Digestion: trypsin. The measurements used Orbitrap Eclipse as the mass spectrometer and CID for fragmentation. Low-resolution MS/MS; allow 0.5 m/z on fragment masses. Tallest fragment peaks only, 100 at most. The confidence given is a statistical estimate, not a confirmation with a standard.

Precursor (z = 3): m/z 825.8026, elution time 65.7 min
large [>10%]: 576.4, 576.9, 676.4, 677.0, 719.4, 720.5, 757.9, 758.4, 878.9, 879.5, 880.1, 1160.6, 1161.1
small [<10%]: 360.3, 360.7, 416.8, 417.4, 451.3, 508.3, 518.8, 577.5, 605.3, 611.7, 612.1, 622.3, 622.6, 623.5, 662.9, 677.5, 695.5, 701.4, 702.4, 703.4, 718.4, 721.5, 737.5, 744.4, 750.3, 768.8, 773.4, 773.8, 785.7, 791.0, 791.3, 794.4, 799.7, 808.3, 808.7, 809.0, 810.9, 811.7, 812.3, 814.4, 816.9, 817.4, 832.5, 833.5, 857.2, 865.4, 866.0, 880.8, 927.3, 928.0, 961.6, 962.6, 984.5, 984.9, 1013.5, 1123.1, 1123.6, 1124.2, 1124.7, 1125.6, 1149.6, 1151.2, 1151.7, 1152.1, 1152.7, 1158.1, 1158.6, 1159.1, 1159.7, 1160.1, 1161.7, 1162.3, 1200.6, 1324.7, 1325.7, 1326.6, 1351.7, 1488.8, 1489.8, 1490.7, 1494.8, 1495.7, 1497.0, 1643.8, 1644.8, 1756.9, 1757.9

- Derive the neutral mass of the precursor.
  M = (m/z − 1.00728) × 3 = 2474.386 Da.

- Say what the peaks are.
  y1 +K(tmtpro) (451.3), y2 +G (508.3), y3 +N (622.3), y4 +P (719.4), y4^2 (360.3), y6 +EL (961.6), y7 +Y (1124.7), y9 +AE (1324.7), b1 +(tmtpro)-K(tmtpro) (737.5), b5 (1151.7), b5^2 (576.4), b7 +AE (1351.7), b7^2 (676.4), b8^2 +Y (757.9), b10 +EL (1756.9), b10^2 (879.5), b12^2 +PN (984.5), y4-H2O (701.4), y4-NH3 (702.4), y4-NH3 iso1 (703.4), y6 iso1 (962.6), y7 iso1 (1125.6), y9 iso1 (1325.7), b10 iso1 (1757.9)

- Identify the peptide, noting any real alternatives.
  (tmtpro)-K(tmtpro)IGEDAEYELPNGK(tmtpro), 99%

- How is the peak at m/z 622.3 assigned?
  The ion y3 accounts for m/z 622.3: the last 3 residues (NGK), charge 1+.

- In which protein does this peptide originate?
  Transcription elongation factor GreA (greA, A0A291QE87), residues 138 to 151.

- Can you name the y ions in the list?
  y1, y2, y3, y4, y6, y7 and y9.